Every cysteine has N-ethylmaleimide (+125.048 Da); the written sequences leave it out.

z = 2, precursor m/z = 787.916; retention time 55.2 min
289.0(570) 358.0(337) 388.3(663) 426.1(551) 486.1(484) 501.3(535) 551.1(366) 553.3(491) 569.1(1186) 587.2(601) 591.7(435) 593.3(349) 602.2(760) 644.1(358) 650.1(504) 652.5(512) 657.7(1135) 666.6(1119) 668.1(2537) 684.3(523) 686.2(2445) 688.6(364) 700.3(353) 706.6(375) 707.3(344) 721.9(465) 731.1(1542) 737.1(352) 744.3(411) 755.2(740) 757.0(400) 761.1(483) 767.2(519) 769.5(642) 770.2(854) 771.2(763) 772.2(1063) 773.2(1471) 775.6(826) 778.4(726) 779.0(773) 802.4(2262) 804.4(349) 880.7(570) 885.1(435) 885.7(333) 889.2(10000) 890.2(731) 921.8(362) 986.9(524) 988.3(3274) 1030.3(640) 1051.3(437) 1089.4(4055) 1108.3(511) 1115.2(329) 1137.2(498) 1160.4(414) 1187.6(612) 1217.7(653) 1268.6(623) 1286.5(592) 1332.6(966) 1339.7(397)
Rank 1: LEDGATVSAETLVAAK
Confidence: 99%
Other contenders: nothing close
Share of listed intensity explained: 67% | Backbone bonds with an ion: 11 of 15 | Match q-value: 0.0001 | Neutral mass: 1573.817 Da
Identified fragments:
289.0: y3
358.0: b3
388.3: y4
486.1: b5
501.3: y5
569.1: b6-H2O
587.2: b6
602.2: y6
657.7: y14-H2O^2+
666.6: y14^2+
668.1: b7-H2O
686.2: b7
731.1: y7 or y15^2+
755.2: b8-H2O
773.2: b8
802.4: y8
889.2: y9
890.2: y9 isotope
988.3: y10
1089.4: y11
1160.4: y12
1187.6: b12
1268.6: b13-H2O
1286.5: b13
1332.6: y14

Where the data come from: Protease: trypsin. Acquisition details: instrument Orbitrap Fusion Lumos, fragmentation CID. Low-resolution MS/MS; allow 0.5 m/z on fragment masses.